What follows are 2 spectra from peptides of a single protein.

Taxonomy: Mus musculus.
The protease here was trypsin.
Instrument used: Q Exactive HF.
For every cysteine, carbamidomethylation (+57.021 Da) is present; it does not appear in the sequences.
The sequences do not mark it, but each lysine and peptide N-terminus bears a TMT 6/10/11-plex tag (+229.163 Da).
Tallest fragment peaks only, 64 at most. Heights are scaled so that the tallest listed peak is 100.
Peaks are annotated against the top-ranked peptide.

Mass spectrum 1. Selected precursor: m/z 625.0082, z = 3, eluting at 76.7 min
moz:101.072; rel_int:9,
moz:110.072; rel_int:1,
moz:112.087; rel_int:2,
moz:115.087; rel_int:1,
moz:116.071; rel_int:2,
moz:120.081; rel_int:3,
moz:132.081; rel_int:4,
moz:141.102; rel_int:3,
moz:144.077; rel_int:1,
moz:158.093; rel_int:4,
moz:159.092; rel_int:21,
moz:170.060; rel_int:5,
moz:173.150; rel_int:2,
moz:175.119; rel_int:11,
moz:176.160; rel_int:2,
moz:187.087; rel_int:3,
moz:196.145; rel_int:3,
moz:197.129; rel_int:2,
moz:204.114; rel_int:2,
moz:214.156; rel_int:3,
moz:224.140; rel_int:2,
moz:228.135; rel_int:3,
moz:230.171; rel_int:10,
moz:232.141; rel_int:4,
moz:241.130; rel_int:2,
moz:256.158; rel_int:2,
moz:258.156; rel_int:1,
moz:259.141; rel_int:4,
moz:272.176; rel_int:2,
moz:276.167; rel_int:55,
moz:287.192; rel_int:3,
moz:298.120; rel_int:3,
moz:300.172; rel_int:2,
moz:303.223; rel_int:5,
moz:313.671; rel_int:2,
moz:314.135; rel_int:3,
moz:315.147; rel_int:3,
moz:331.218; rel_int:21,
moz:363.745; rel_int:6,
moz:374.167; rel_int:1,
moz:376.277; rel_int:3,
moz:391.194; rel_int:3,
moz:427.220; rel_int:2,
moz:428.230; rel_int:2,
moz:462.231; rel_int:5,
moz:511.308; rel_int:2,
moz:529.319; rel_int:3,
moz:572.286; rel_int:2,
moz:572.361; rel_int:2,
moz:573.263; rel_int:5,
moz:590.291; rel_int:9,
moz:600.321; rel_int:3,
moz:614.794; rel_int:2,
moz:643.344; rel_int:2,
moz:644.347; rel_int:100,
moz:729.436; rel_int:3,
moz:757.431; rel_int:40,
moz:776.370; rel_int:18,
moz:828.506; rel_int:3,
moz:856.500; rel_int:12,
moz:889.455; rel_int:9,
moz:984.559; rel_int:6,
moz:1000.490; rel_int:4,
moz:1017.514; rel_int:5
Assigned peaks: 175.119 is y1 +R, 276.167 is y2 +T, 391.194 is y3 +D, 462.231 is y4 +A, 590.291 is y5 +Q, 776.370 is y6 +W, 889.455 is y7 +L, 1017.514 is y8 +Q, 331.218 is b1 +T, 529.319 is b3 +PT, 644.347 is b4 +D, 757.431 is b5 +L, 856.500 is b6 +V, 984.559 is b7 +Q, 158.093 is y1-NH3, 258.156 is y2-H2O, 259.141 is y2-NH3, 374.167 is y3-NH3, 572.286 is y5-H2O, 573.263 is y5-NH3, 1000.490 is y8-NH3, 511.308 is b3-H2O, 303.223 is a1, 729.436 is a5, 828.506 is a6, 228.135 is internal VQ, 272.176 is internal LW-CO, 300.172 is internal LW, 314.135 is internal PTD, 315.147 is internal WQ, 427.220 is internal PTDL, 428.230 is internal QLW, 101.072 is imm Q, 112.087 is imm R-NH3, 159.092 is imm W, 230.171 is tag ion
Proposed peptides:
1. TPTDLVQLWQADTR (confidence 99%)

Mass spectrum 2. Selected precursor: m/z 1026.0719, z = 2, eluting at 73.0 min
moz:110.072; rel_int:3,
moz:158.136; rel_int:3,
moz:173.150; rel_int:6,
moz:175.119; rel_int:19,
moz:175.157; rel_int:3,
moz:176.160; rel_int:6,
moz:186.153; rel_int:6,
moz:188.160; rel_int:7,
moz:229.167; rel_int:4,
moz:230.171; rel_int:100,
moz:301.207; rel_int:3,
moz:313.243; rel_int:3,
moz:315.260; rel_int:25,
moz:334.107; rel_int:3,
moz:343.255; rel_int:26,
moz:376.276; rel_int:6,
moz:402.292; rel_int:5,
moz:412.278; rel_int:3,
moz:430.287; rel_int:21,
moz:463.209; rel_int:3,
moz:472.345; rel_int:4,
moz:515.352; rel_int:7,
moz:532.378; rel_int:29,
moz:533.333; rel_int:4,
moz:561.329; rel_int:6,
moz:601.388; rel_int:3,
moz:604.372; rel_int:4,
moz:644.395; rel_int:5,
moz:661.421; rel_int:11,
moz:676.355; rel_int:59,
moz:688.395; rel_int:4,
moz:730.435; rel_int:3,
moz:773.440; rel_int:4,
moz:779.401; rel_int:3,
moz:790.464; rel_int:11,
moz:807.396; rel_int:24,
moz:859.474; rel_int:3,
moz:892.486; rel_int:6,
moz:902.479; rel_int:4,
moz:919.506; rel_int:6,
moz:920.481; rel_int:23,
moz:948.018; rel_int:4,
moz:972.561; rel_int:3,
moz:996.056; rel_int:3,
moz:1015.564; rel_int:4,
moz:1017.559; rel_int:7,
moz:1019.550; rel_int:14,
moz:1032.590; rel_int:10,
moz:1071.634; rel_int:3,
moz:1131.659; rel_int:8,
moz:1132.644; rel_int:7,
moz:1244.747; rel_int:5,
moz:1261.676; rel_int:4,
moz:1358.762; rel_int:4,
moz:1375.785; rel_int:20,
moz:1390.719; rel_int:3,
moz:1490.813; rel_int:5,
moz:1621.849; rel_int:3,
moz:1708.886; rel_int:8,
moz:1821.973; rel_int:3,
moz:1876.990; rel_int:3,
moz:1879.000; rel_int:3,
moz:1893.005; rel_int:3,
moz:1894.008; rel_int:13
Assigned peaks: 175.119 is y1 +R, 532.378 is y2 +K, 661.421 is y3 +E, 790.464 is y4 +E, 919.506 is y5 +E, 1032.590 is y6 +L, 1131.659 is y7 +V, 1244.747 is y8 +L, 1375.785 is y9 +M, 688.395 is y9^2, 1490.813 is y10 +D, 1621.849 is y11 +M, 1708.886 is y12 +S, 343.255 is b1 +L, 430.287 is b2 +S, 561.329 is b3 +M, 676.355 is b4 +D, 807.396 is b5 +M, 920.481 is b6 +L, 1019.550 is b7 +V, 1132.644 is b8 +L, 1261.676 is b9 +E, 1390.719 is b10 +E, 515.352 is y2-NH3, 644.395 is y3-NH3, 773.440 is y4-NH3, 1015.564 is y6-NH3, 1358.762 is y9-NH3, 412.278 is b2-H2O, 315.260 is a1, 402.292 is a2, 533.333 is a3, 779.401 is a5, 892.486 is a6, 1017.559 is prec-NH3^2, 334.107 is internal SMD, 230.171 is tag ion
Proposed peptides:
1. LSMDMLVLEEEKR (confidence 99%)

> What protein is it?
Ankyrin repeat domain-containing protein 2 (Ankrd2, Q9WV06).

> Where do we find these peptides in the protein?
LSMDMLVLEEEKR (35-47), TPTDLVQLWQADTR (284-297).

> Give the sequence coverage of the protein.
8% of the sequence (27 out of 328 residues).